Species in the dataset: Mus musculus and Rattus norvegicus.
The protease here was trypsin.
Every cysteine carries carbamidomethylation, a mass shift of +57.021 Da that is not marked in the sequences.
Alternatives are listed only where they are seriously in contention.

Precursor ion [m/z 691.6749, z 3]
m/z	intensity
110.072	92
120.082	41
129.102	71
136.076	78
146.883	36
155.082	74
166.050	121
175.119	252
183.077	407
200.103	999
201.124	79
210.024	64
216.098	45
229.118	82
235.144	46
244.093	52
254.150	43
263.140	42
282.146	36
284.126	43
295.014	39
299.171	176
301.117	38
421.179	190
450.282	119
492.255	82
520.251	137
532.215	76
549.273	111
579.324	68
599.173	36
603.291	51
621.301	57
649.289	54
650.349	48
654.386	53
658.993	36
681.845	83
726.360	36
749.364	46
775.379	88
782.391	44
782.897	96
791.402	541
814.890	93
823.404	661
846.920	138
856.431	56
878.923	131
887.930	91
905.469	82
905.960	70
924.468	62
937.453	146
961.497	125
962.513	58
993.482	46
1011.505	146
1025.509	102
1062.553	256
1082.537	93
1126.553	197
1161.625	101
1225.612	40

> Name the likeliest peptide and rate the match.
AQVEPGEHVTGM(ox)ELEFKR
Chance of being right: 99%
Alternative assignments: none close

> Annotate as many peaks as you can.
110.072 (H immonium) | 120.082 (F immonium) | 155.082 (int. PG) | 175.119 (y1) | 183.077 (b2-NH3) | 200.103 (b2) | 201.124 (int. VT) | 229.118 (int. VE) | 282.146 (b3-NH3) | 284.126 (int. EPG) | 299.171 (b3) | 421.179 (int. PGEH) | 450.282 (y3) | 520.251 (int. PGEHV) | 579.324 (y4) | 621.301 (int. PGEHVT) | 681.845 (y11 2+) | 791.402 (y14-CH4SO 2+) | 814.890 (y14-NH3 2+) | 823.404 (y14 2+) | 878.923 (y15-H2O 2+) | 887.930 (y15 2+) | 937.453 (y16 2+) | 1025.509 (y8) | 1062.553 (y9-CH4SO) | 1126.553 (y9) | 1161.625 (y10-CH4SO)